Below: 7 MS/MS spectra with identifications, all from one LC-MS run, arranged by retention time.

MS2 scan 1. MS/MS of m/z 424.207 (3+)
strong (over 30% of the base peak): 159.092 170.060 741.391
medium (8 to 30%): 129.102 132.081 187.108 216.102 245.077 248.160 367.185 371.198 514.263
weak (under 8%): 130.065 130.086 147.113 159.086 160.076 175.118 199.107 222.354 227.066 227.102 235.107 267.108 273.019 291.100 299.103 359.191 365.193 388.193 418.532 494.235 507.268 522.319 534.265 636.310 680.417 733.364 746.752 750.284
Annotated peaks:
imm W: 159.092
y7: 741.391
y4: 514.263
y1-H2O: 129.102
y2: 248.160
y7^2+: 371.198
y1: 147.113
parent-NH3^3+: 418.532
GGLH internal: 365.193
y3-H2O: 359.191
y1-NH3: 130.086
Candidates:
1. WEDVGGLHETK	90%
Modified residues: none; Backbone bonds with an ion: 4 of 10; Precursor neutral mass: 1269.599 Da

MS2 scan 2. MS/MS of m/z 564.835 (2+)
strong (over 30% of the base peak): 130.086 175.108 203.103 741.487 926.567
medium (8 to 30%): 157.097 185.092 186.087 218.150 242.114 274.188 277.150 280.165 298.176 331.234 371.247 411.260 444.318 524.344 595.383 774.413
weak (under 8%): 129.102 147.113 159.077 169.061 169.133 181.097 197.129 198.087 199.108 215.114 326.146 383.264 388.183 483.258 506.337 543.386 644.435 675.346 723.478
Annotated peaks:
y7: 741.487
a2: 175.108
b2: 203.103
y1-NH3: 130.086
y9: 926.567
PTVI internal: 411.260
PTV internal: 298.176
y3: 331.234
y2: 218.150
b2-H2O: 185.092
PTVIL internal: 524.344
y7^2+: 371.247
PTVILA internal: 595.383
y4: 444.318
PTV-H2O internal: 280.165
b3-H2O: 242.114
GQ internal: 186.087
y1: 147.113
TG internal: 159.077
y1-H2O: 129.102
b4: 388.183
PT-H2O internal: 181.097
y7-H2O: 723.478
y5: 543.386
y6: 644.435
PT internal: 199.108
Candidates:
1. TTGQPTVILAK	99%
Modified residues: none; Backbone bonds with an ion: 8 of 10; Precursor neutral mass: 1127.655 Da

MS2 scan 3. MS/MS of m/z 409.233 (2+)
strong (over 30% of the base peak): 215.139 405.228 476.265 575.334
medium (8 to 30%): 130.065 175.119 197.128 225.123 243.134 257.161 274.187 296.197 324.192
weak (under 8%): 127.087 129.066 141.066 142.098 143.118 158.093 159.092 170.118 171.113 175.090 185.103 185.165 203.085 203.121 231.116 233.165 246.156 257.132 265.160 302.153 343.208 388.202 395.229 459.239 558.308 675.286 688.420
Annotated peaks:
y4: 476.265
y5: 575.334
a2: 215.139
y3: 405.228
y1: 175.119
y2: 274.187
b3-H2O: 324.192
y2-NH3: 257.161
b2: 243.134
b2-H2O: 225.123
AM internal: 203.085
VA internal: 171.113
VA-CO internal: 143.118
y3-NH3: 388.202
y1-NH3: 158.093
VAM internal: 302.153
y4-NH3: 459.239
MV-CO internal: 203.121
b4-H2O: 395.229
MV internal: 231.116
AM-CO internal: 175.090
y5-NH3: 558.308
y6: 688.420
Candidates:
1. ELVAMVR	99%
Modified residues: none; Backbone bonds with an ion: 6 of 6; Precursor neutral mass: 816.451 Da

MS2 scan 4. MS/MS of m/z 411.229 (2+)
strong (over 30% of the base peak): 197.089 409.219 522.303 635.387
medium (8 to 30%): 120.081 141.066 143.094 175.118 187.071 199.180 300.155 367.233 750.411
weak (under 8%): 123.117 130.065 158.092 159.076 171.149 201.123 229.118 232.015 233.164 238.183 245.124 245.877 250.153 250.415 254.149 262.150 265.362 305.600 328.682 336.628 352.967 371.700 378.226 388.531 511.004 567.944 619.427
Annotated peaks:
y3: 409.219
y4: 522.303
y5: 635.387
y1: 175.118
b2: 187.071
imm F: 120.081
y6: 750.411
b3: 300.155
y2: 262.150
a2: 159.076
y1-NH3: 158.092
y2-NH3: 245.124
DL-CO internal: 201.123
DL internal: 229.118
Candidates:
1. ADLIFSR	99%
Modified residues: none; Backbone bonds with an ion: 6 of 6; Precursor neutral mass: 820.443 Da

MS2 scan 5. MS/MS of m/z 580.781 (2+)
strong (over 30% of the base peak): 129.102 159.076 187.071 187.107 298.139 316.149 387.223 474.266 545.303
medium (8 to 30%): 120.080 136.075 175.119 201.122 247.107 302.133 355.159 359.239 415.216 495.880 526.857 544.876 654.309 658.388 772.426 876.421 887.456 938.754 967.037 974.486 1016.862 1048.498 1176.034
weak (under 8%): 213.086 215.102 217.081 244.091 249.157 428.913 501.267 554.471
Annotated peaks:
y5: 545.303
a2: 159.076
b2: 187.071
y4: 474.266
y6: 658.388
y9: 974.486
y7: 772.426
y3: 359.239
y1: 175.119
y8: 887.456
Candidates:
1. DASDNLADALR	99%
Modified residues: none; Backbone bonds with an ion: 8 of 10; Precursor neutral mass: 1159.547 Da

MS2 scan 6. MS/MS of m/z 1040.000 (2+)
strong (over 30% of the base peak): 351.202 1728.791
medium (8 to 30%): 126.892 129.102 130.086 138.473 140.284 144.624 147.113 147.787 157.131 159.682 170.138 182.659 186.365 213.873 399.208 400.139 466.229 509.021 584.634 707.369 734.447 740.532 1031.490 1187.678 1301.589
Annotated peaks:
y3: 351.202
b16: 1728.791
b12: 1301.589
parent-NH3^2+: 1031.490
y6: 707.369
y4: 466.229
y1: 147.113
y1-H2O: 129.102
y1-NH3: 130.086
Candidates:
1. AQSNAQMRDEVAALQDGFK	90%
Modified residues: none; Backbone bonds with an ion: 5 of 18; Precursor neutral mass: 2077.985 Da

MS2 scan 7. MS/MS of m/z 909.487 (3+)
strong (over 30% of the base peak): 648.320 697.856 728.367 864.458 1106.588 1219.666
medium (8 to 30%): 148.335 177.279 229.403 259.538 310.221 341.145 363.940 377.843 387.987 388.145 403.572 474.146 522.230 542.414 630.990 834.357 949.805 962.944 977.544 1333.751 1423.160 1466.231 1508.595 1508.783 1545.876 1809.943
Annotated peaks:
y8: 864.458
b12^2+: 648.320
b7: 728.367
b13^2+: 697.856
y11: 1219.666
y10: 1106.588
PNE internal: 341.145
y9: 977.544
y14: 1545.876
PSHAE internal: 522.230
Candidates:
1. VSRGDNVPNEINVIIEIPSHAEPVK	90%
Modified residues: none; Backbone bonds with an ion: 8 of 24; Precursor neutral mass: 2725.439 Da

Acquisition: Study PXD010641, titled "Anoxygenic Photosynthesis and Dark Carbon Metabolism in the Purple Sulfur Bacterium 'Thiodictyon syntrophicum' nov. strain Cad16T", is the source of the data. This one is from Candidatus Thiodictyon syntrophicum str. Cad16. Conditions of this sample: strain: Cad16T; genome: GCA_002813775.1; material: cells from in situ dialysis bag culture; medium: autotrophic Pfennig's medium II; setting: Lake Cadagno chemocline, in situ. Proteolytic enzyme: trypsin. Spectra were recorded on Q Exactive using HCD fragmentation.